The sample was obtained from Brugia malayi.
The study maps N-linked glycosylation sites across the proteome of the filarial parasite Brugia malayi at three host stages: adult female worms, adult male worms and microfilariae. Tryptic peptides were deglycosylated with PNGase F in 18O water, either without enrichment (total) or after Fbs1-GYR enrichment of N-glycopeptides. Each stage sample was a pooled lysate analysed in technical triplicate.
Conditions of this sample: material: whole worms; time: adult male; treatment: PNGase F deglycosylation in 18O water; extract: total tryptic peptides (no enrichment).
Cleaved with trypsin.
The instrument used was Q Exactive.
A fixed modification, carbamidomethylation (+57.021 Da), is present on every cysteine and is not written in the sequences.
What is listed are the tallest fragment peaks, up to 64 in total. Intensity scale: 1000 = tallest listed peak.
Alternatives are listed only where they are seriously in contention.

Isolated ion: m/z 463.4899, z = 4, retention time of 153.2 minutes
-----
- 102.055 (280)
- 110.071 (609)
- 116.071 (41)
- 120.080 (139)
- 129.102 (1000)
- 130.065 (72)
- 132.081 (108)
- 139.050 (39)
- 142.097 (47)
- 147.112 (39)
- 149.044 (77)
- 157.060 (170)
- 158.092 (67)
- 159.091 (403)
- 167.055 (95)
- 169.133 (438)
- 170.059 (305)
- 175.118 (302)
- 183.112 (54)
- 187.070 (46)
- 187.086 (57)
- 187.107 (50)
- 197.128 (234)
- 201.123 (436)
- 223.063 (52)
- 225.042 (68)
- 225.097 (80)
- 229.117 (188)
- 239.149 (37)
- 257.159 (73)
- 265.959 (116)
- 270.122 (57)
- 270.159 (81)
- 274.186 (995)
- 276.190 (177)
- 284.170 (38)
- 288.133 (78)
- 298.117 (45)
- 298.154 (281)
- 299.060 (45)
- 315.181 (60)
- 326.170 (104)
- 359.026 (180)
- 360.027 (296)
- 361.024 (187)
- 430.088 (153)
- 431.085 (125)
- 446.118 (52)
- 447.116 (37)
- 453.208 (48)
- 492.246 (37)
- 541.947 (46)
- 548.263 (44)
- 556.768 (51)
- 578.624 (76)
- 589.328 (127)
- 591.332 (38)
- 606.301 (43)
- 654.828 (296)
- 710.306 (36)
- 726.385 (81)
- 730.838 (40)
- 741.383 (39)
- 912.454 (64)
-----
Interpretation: VEWKPVEAGEHSIDVR
Estimated probability: 0.99
Could also be: n/a
PTMs: none | Formula: C82H127N23O26 | Calculated monoisotopic mass: 1849.9323 Da | Bonds covered: 10 of 15 | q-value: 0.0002 | Protein: BMA-FLN-2, isoform a (bma-fln-2, A0A0H5S7S3) | Protein positions: 249-264 | Protein's organism: Brugia malayi | Measured neutral mass: 1849.930 Da | Order taken from the database: V1-E2, W3-K4, G9-E10, S12-D14
Peaks accounted for:
102.06 → immonium E
110.07 → immonium H
158.09 → y1-NH3+
159.09 → immonium W
175.12 → y1+
201.12 → a2+
229.12 → b2+
257.16 → y2-NH3+
274.19 → y2+
326.17 → int PVE
453.21 → int HSID
492.25 → y9++
556.77 → y10++
589.33 → y5+
606.30 → y11++
654.83 → y12++
726.39 → y6+
912.45 → y8+